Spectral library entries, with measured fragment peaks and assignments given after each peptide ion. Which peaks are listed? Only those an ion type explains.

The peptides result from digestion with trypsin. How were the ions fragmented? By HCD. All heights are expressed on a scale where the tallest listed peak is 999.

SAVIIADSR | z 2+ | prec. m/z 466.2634
112.09: 61 [Imm-R-17]
131.08: 306 [a2]
158.09: 101 [y1-17]
159.08: 488 [b2]
175.12: 373 [y1]
185.16: 350 [VI-28 internal]
187.07: 65 [AD internal]
199.18: 79 [II-28 internal]
213.16: 123 [VI internal]
227.18: 63 [II internal]
245.13: 65 [y2-17]
258.15: 545 [b3]
262.15: 999 [y2]
371.23: 54 [b4]
377.18: 86 [y3]
448.22: 300 [y4]
561.30: 855 [y5]
674.38: 668 [y6]
773.46: 181 [y7]
Est. probability: 99%